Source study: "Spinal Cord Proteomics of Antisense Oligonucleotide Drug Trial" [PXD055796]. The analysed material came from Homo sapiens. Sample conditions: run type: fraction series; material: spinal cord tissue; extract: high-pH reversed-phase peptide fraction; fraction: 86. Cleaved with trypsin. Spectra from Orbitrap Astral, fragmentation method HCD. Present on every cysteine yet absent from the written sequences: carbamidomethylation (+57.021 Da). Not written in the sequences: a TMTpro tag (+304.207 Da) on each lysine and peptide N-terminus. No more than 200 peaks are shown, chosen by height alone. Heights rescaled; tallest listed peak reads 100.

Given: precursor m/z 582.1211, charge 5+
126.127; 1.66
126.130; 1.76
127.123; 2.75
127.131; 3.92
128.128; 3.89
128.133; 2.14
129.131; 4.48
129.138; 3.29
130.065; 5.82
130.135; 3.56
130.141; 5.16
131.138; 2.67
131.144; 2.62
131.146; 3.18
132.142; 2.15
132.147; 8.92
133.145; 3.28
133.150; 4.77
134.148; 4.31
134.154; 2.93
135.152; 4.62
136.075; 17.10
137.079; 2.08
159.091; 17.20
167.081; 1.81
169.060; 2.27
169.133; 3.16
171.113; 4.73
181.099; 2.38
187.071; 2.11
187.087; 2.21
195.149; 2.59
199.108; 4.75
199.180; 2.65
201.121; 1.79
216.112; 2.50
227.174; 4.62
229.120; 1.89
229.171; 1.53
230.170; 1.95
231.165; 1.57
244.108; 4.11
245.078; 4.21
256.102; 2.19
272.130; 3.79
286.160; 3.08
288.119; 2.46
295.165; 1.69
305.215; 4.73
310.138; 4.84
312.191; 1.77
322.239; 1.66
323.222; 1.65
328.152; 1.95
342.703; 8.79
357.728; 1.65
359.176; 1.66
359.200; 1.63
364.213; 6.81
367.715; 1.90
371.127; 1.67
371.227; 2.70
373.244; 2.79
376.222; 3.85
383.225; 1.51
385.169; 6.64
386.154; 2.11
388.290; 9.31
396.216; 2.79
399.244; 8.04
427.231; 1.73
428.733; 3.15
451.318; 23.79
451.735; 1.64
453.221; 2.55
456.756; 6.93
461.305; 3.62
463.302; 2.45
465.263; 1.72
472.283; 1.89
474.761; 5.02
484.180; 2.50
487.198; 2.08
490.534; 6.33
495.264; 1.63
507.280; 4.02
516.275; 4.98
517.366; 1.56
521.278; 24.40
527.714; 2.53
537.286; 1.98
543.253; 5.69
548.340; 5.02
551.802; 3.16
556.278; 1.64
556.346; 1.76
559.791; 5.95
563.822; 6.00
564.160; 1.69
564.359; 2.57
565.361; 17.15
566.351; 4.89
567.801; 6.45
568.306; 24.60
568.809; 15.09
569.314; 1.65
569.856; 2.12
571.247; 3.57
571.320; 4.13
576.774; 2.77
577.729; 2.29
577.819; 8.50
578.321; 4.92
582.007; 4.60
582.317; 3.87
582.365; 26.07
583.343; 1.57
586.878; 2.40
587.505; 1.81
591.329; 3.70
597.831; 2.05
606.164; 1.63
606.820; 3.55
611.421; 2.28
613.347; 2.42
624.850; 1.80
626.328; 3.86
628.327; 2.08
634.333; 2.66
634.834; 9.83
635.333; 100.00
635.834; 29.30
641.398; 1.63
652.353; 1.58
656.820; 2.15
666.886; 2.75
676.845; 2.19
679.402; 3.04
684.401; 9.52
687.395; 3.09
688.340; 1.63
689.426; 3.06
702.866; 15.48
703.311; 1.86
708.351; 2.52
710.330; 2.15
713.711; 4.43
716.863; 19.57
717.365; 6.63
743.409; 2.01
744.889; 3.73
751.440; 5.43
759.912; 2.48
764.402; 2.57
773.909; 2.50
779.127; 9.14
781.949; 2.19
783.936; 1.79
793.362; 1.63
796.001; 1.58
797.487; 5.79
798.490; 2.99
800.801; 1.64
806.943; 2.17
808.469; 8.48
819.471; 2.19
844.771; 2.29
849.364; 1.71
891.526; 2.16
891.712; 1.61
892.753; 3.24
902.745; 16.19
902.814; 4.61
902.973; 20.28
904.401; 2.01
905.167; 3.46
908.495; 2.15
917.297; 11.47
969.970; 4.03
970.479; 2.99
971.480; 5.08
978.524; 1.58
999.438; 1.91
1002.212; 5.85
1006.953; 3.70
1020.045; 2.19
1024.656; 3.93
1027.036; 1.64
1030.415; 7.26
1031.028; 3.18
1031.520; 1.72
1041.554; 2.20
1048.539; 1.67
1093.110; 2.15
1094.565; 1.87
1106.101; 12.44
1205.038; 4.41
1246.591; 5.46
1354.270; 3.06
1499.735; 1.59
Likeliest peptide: EHLIDELDYILLPTEGWNK - 0.99
PTMs: only the fixed ones
Formula: C122[13C]14H210N26[15N]4O39
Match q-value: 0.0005
Source protein: Ubiquitin carboxyl-terminal hydrolase 15 (USP15, Q9Y4E8)
Protein positions: 81-99
Precursor neutral mass: 2905.569 Da
Residues the ladder does not order: E1-H2, P13-E15
Peak labels: 451.318 [y1] | 565.361 [y2] | 751.440 [y3] | 376.222 [y3^2+] | 808.469 [y4] | 568.306 [y7^2+] | 624.850 [y8^2+] | 819.471 [y11^2+] | 571.320 [b2] | 286.160 [b2^2+] | 684.401 [b3] | 342.703 [b3^2+] | 797.487 [b4] | 399.244 [b4^2+] | 456.756 [b5^2+] | 1041.554 [b6] | 521.278 [b6^2+] | 577.819 [b7^2+] | 635.333 [b8^2+] | 716.863 [b9^2+] | 548.340 [y2-NH3] | 367.715 [y3-NH3^2+] | 396.216 [y4-NH3^2+] | 559.791 [y7-NH3^2+] | 626.328 [b8-H2O^2+] | 764.402 [b10-H2O^2+] | 169.060 [int. EG-H2O] | 171.113 [int. PT-CO] | 187.071 [int. EG] | 199.108 [int. PT] | 199.180 [int. LI-CO] | 216.112 [int. GW-CO] | 227.174 [int. LI] | 244.108 [int. GW] | 245.078 [int. DE] | 288.119 [int. TEG] | 310.138 [int. PTE-H2O] | 312.191 [int. LPT] | 328.152 [int. PTE] | 385.169 [int. PTEG] | 571.247 [int. PTEGW] | 136.075 [Y immonium] | 159.091 [W immonium] | 305.215 [cleaved tag] | 126.127 [reporter] | 126.130 [reporter] | 127.123 [reporter] | 127.131 [reporter] | 128.128 [reporter] | 128.133 [reporter] | 129.131 [reporter] | 129.138 [reporter] | 130.135 [reporter] | 130.141 [reporter] | 131.138 [reporter] | 131.144 [reporter] | 131.146 [reporter] | 132.142 [reporter] | 132.147 [reporter] | 133.145 [reporter] | 133.150 [reporter] | 134.148 [reporter] | 134.154 [reporter] | 135.152 [reporter] | 137.079 [Y immonium M+1] | 568.809 [y7^2+ M+1] | 569.314 [y7^2+ M+2] | 578.321 [b7^2+ M+1] | 635.834 [b8^2+ M+1] | 717.365 [b9^2+ M+1] | 798.490 [b4 M+1]